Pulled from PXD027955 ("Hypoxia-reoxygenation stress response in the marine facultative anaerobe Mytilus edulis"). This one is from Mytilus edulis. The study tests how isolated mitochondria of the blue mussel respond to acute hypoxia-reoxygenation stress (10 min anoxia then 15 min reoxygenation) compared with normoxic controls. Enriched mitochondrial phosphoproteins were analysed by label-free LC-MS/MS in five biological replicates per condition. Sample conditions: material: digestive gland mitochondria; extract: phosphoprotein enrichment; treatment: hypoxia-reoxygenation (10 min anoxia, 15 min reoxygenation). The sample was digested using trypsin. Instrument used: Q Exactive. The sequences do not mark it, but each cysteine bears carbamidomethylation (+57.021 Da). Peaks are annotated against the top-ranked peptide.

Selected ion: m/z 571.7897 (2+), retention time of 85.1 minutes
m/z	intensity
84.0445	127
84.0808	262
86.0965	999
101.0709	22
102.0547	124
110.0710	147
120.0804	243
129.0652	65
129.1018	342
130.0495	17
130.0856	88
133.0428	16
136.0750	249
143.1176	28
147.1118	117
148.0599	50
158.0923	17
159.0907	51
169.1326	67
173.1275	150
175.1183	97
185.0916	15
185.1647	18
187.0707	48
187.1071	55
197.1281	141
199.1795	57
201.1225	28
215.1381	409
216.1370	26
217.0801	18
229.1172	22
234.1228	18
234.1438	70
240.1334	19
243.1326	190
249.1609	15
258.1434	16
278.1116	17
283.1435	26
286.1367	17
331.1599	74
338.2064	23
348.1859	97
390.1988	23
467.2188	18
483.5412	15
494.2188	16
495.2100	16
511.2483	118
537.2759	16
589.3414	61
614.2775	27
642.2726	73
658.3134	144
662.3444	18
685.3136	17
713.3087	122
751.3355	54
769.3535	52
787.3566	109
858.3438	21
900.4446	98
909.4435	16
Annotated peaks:
  147.1118 y1+
  234.1438 y2+
  348.1859 y3+
  511.2483 y4+
  658.3134 y5+
  787.3566 y6+
  900.4446 y7+
  243.1326 b2+
  129.1018 y1-H2O+
  130.0856 y1-NH3+
  331.1599 y3-NH3+
  494.2188 y4-NH3+
  769.3535 y6-H2O+
  338.2064 b3-H2O+
  102.0547 a1+
  215.1381 a2+
  278.1116 int. YN
  390.1988 int. LEF
  84.0445 E-H2O immonium
  84.0808 K-NH3 immonium
  86.0965 L/I immonium
  120.0804 F immonium
  136.0750 Y immonium
Suggested sequence: EILEFYNSK
Probability: 0.99
Modifications: none
Theoretical neutral mass: 1141.5655 Da
Precursor mass error: -0.6 ppm
Taxon: Mytilus edulis
Precursor neutral mass: 1141.565 Da